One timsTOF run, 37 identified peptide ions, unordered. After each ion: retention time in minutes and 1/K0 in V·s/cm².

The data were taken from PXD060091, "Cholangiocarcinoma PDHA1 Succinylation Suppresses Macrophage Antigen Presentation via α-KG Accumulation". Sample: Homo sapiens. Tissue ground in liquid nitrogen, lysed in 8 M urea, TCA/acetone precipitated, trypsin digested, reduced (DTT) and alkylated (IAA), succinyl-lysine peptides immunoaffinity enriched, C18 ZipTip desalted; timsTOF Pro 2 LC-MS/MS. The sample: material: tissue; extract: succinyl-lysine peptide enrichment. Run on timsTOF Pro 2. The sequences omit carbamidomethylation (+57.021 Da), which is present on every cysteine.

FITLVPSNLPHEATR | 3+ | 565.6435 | 37.4 min | 0.892
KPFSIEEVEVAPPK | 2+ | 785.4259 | 31.8 min | 1.036
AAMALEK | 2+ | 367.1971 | 9.8 min | 0.720
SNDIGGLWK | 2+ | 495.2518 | 28.6 min | 0.814
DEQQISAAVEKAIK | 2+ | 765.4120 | 32.0 min | 1.045
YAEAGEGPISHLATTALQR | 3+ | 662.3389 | 34.2 min | 0.867
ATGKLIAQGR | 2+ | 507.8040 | 6.2 min | 0.872
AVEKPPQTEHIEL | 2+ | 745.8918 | 21.8 min | 1.037
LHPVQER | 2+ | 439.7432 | 4.9 min | 0.803
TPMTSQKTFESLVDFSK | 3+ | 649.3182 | 40.4 min | 0.925
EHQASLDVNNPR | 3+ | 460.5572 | 8.3 min | 0.730
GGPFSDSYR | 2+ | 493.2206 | 15.9 min | 0.833
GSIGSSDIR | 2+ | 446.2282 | 8.9 min | 0.805
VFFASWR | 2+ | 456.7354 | 37.5 min | 0.808
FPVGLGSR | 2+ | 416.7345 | 24.3 min | 0.779
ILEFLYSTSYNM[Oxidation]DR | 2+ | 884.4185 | 45.4 min | 1.090
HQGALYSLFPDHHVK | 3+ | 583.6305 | 23.7 min | 0.883
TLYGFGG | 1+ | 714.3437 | 33.0 min | 0.977
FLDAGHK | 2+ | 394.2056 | 6.9 min | 0.762
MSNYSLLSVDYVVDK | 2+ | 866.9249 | 46.1 min | 1.104
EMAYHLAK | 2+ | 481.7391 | 10.9 min | 0.838
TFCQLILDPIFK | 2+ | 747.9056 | 55.8 min | 1.031
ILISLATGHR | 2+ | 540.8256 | 25.6 min | 0.907
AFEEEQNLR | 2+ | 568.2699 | 13.7 min | 0.874
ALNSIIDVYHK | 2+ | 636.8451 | 29.9 min | 0.958
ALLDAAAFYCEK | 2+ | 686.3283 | 40.1 min | 0.981
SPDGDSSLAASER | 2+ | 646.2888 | 8.4 min | 0.920
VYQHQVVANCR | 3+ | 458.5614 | 6.1 min | 0.791
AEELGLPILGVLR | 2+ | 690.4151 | 57.8 min | 0.992
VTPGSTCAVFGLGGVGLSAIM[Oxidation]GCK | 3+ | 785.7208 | 51.4 min | 1.075
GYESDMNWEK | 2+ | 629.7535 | 20.6 min | 0.917
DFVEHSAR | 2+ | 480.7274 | 6.9 min | 0.828
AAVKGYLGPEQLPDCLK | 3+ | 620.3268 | 32.5 min | 0.839
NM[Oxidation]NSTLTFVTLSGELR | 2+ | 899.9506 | 47.2 min | 1.118
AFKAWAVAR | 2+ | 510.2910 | 19.6 min | 0.857
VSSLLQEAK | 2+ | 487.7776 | 18.0 min | 0.819
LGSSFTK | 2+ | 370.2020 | 9.2 min | 0.731